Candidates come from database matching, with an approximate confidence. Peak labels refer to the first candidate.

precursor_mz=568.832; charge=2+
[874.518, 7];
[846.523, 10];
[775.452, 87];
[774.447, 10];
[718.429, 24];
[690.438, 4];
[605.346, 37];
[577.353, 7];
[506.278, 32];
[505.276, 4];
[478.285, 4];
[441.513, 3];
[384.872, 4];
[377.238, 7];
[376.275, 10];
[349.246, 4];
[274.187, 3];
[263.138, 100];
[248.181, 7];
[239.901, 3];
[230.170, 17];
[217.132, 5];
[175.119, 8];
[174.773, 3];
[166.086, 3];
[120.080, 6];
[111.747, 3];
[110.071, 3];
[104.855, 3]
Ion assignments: 166.086 [y1] | 263.138 [y2] | 377.238 [b1] | 506.278 [b2] | 605.346 [b3] | 718.429 [b4] | 775.452 [b5] | 874.518 [b6] | 349.246 [a1] | 478.285 [a2] | 577.353 [a3] | 690.438 [a4] | 846.523 [a6] | 120.080 [imm(F)] | 230.170 [tag ion]
Proposed peptides:
1. (tmt)-FEVLGVPF, probability 99%
Mods: a TMT 6/10/11-plex tag on the N-terminus | Formula: C54[13C]4H86N9[15N]O13 | Explained intensity: 84% | Protein: Ras-related protein Rab-34 (RAB34, A0A8V1AGP3) | Location: 157-164 | Organism: Gallus gallus | Peptide ends: one end was not made by the enzyme | Order taken from the database: none

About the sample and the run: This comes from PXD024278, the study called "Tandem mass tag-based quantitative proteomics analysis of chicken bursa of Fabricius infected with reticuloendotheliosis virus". Species sampled: Gallus gallus. Experimental condition: strain: specific-pathogen-free chicken; material: bursa of Fabricius; fraction: 8. Protease used: trypsin. Run on Q Exactive Plus, fragmented with HCD.